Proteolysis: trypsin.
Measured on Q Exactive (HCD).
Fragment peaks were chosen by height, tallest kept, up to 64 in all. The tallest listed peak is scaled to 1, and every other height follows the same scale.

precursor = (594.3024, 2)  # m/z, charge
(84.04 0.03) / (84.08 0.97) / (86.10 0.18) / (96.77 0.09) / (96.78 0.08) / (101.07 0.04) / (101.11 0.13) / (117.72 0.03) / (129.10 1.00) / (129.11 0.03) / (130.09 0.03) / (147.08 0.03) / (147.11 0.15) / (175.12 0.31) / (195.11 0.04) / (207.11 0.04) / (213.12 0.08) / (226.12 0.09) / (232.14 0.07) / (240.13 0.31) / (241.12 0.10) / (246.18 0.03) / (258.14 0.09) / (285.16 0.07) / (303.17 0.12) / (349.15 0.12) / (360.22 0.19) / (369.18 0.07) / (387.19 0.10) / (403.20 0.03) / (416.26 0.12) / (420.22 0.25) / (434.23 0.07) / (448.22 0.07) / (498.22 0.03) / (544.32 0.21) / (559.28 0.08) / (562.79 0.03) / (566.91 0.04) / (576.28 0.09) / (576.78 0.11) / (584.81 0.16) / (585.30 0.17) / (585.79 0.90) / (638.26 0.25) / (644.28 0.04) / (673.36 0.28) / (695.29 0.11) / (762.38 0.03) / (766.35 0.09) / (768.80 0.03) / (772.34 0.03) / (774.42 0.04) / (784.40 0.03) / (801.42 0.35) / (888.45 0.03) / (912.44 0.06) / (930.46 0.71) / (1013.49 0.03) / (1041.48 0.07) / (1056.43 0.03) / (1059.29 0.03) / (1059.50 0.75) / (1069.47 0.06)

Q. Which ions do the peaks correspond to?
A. 175.12 is y1 +R, 303.17 is y2 +Q, 416.26 is y3 +L, 544.32 is y4 +Q, 673.36 is y5 +E, 801.42 is y6 +Q, 930.46 is y7 +E, 1059.50 is y8 +E, 258.14 is b2 +KE, 387.19 is b3 +E, 644.28 is b5 +QE, 772.34 is b6 +Q, 1013.49 is b8 +LQ, 784.40 is y6-NH3, 912.44 is y7-H2O, 1041.48 is y8-H2O, 240.13 is b2-H2O, 241.12 is b2-NH3, 369.18 is b3-H2O, 498.22 is b4-NH3, 101.11 is a1, 585.30 is parent-H2O^2, 585.79 is parent-NH3^2, 84.04 is immonium E-H2O, 84.08 is immonium K-NH3, 86.10 is immonium L/I, 101.07 is immonium Q, 129.11 is immonium R

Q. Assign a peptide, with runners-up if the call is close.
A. KEEQEQLQR - secure, 99%